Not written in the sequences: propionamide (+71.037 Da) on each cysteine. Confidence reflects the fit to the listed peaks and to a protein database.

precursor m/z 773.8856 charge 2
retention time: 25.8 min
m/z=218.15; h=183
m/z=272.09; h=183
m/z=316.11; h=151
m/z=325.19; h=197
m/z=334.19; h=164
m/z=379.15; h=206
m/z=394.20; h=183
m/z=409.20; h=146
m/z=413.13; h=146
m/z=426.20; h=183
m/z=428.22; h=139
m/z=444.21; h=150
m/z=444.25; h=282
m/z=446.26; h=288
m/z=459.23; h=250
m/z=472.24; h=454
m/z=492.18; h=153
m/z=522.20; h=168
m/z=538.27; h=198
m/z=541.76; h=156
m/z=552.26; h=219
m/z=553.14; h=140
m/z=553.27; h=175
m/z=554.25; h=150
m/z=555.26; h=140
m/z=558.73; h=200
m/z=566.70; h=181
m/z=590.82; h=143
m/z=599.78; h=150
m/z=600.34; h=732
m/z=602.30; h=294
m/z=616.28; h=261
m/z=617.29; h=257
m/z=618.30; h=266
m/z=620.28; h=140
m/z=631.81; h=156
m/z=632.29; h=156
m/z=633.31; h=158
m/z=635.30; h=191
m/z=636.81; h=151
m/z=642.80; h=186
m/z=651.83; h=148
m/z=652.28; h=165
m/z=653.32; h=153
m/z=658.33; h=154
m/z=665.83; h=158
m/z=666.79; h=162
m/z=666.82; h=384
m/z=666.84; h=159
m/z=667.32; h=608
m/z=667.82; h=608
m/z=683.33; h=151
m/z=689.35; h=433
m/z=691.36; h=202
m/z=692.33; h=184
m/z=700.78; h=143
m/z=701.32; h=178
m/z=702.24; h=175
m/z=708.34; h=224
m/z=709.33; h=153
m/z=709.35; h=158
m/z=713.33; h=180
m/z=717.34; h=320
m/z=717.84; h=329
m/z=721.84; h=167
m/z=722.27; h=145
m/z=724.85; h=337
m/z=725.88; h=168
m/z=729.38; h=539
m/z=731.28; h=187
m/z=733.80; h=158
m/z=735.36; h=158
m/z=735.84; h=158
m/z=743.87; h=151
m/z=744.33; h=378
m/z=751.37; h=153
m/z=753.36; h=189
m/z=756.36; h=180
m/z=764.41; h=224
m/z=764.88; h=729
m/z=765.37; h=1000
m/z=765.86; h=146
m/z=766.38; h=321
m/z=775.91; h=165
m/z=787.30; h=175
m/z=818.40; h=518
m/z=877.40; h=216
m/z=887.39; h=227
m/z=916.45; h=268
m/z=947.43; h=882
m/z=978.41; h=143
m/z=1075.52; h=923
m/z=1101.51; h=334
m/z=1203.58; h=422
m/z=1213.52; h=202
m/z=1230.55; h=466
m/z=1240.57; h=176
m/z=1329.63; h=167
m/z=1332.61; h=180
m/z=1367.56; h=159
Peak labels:
ion	m/z
y2+ +AK	218.15
y4+ +EV	446.26
y7+ +GGE	689.35
y8+ +E	818.40
y9+ +E	947.43
y10+ +K	1075.52
y10++	538.27
y12+ +GA	1203.58
y12++	602.30
y13+ +E	1332.61
y13++	666.82
y14++ +T	717.34
b5+	472.24
b6+ +K	600.34
b7+ +E	729.38
b11+	1101.51
b12+ +E	1230.55
b13+ +V	1329.63
y14-H2O++	708.34
b12-NH3+	1213.52
b14-NH3++	692.33
a5+	444.25
precursor-H2O++	764.88
precursor-NH3++	765.37
int(EEG)	316.11
int(KEEG)	444.21
y13++ M+1	667.32
y13++ M+2	667.82
y14++ M+1	717.84
Proposed sequence: LTEGAKEEGGEEVAK [0.99]
Formula: C64H107N17O27
Precursor error: +2.9 ppm
Share of listed intensity explained: 49%
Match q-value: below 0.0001
From protein: Band 4.1-like protein 3 (EPB41L3, Q9Y2J2)
Measured neutral mass: 1545.757 Da
Peptide ends: one end was not made by the enzyme
Order taken from the database: G4-A5, G9-E11, A14-K15

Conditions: The sample under study is from Homo sapiens. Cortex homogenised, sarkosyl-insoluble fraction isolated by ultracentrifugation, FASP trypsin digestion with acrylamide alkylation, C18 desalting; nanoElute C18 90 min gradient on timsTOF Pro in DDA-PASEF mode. enzyme=trypsin. The instrument in this experiment was timsTOF Pro.